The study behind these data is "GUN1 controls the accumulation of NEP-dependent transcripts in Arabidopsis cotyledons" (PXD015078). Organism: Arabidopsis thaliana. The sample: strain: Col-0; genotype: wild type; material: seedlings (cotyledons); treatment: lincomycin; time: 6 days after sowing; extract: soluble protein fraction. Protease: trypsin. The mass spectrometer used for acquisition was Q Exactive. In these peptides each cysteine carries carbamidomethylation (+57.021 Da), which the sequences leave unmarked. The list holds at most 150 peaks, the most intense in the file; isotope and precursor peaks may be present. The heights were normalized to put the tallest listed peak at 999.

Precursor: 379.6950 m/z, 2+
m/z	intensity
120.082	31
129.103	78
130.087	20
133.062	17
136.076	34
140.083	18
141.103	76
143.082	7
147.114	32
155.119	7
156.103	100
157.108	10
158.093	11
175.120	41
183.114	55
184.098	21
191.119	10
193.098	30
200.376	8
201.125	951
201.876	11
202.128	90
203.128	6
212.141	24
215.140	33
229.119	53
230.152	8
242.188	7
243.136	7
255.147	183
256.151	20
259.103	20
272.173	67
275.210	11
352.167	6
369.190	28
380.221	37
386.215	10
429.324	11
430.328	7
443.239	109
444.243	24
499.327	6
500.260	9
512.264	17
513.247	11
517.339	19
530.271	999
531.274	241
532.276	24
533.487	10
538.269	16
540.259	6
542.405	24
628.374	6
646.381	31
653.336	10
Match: DISGNPR - very strong
PTMs: none; Theoretical neutral mass: 757.3719 Da; Matched intensity: 77%; Source protein: Heat shock 70 kDa protein 3 (HSP70-3, O65719); Species: Arabidopsis thaliana; Measured neutral mass: 757.375 Da; Residues the ladder does not order: D1-I2
Matched peaks: 530.271 -> y5 | 201.125 -> a2 | 531.274 -> y5 isotope | 255.147 -> y2-NH3 | 443.239 -> y4 | 202.128 -> a2 isotope | 272.173 -> y2 | 229.119 -> b2 | 175.120 -> y1 | 369.190 -> y3-NH3 | 444.243 -> y4 isotope | 532.276 -> y5 2nd isotope | 259.103 -> SGN internal | 256.151 -> y2-NH3 isotope | 512.264 -> y5-H2O | 513.247 -> y5-NH3 | 158.093 -> y1-NH3 | 386.215 -> y3 | 157.108 -> y1-H2O